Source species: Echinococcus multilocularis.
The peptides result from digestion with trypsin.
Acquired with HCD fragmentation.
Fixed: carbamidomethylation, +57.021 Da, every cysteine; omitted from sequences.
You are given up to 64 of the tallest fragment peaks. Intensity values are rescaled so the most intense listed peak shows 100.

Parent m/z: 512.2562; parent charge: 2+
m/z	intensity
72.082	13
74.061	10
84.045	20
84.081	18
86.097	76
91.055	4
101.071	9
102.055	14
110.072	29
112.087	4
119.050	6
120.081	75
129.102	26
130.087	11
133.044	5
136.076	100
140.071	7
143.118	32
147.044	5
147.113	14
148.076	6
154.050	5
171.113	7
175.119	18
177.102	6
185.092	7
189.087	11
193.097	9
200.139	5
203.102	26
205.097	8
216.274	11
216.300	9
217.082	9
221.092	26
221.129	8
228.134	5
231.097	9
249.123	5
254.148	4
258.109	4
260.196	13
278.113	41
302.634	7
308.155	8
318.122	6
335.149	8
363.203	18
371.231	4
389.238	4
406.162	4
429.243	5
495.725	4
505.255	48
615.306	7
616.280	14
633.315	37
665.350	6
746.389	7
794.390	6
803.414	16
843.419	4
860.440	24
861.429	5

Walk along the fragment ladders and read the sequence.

The neutral mass calculated from the precursor m/z 512.2562 and charge 2+ is 1022.498 Da.

The y ladder begins at 19.018 (water plus a proton) and is read from the C-terminus:
y1 175.119: +156.101 = R
y2 335.149: +160.030 = C(+57.02)
y4 505.255: +170.106 = possibly A + V, or G + L/I
y5 633.315: +128.060 = Q
y7 803.414: +170.099 = possibly A + V, or G + L/I
y8 860.440: +57.026 = G
What remains between the final y ion and the whole peptide (MH+)? 163.07 = Y

b-ion series, N-terminus onward, starting at 1.007 (a proton):
b2 221.092: +220.085 = possibly G + Y
b3 278.113: +57.021 = G

Joining the ladders at b 278.113 and y 633.315: 113.08 = L/I

Combined: YGGLQ<gap 170.106>CR. These steps give only the mass of each gap. Each L may be isoleucine.

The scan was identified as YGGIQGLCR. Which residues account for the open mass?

170.106: GL, 170.106 by calculation
Total: 1022.497 Da calculated, 1022.498 Da from the precursor.

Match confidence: 99%
Peak labels:
| m/z | ion |
|---|---|
| 175.12 | y1+ |
| 335.15 | y2+ |
| 505.26 | y4+ |
| 633.32 | y5+ |
| 803.41 | y7+ |
| 860.44 | y8+ |
| 221.09 | b2+ |
| 278.11 | b3+ |
| 318.12 | y2-NH3+ |
| 616.28 | y5-NH3+ |
| 843.42 | y8-NH3+ |
| 193.10 | a2+ |
| 143.12 | internal-GI-CO |
| 171.11 | internal-GI |
| 228.13 | internal-GGI |
| 84.05 | immonium Q-NH3 |
| 86.10 | immonium L/I |
| 101.07 | immonium Q |
| 112.09 | immonium R-NH3 |
| 133.04 | immonium C(cam) |
| 136.08 | immonium Y |